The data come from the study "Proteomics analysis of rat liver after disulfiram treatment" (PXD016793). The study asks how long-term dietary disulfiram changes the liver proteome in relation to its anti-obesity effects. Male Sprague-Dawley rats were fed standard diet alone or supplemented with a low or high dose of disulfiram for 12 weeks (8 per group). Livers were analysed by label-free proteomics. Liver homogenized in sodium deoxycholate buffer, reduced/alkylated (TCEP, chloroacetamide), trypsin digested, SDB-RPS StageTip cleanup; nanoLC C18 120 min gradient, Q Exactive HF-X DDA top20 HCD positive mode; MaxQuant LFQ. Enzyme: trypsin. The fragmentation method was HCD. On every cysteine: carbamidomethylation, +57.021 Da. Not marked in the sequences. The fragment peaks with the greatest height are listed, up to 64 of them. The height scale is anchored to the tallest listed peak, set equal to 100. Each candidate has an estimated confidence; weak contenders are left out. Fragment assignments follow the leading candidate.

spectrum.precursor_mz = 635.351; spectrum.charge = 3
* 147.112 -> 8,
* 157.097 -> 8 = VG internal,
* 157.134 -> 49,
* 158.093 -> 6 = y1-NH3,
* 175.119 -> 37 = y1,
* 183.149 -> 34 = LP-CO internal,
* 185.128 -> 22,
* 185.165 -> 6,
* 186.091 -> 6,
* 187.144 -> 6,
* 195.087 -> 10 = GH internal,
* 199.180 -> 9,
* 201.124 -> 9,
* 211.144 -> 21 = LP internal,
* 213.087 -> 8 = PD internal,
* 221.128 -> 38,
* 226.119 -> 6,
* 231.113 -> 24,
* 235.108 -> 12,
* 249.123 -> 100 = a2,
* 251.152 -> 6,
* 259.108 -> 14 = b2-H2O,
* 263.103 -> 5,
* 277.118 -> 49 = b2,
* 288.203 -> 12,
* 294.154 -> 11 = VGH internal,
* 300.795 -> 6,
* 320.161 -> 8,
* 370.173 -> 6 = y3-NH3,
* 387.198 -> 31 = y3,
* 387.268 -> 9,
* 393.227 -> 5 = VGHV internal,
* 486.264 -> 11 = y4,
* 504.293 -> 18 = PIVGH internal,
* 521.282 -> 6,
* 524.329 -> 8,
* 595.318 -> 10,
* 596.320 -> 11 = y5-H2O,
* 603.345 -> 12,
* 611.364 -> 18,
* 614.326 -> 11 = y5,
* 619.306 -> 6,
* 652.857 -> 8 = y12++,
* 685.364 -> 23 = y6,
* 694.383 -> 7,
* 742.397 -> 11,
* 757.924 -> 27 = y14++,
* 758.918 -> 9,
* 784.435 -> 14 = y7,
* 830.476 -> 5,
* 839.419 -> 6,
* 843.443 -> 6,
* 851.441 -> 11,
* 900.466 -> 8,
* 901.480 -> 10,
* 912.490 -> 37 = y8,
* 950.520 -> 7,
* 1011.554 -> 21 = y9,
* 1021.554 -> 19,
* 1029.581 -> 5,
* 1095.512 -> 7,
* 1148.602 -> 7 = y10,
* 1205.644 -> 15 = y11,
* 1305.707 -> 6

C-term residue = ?
Arginine, written R.

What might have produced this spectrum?
EFLPIVGHVQVAQVPDR
Conf.: 99%

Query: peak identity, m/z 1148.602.
You are looking at y10 at m/z 1148.602, which corresponds to the last 10 residues (HVQVAQVPDR), charge 1+.

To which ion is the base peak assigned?
Identity of m/z 249.123: a2 - the first 2 residues (EF), charge 1+, minus CO.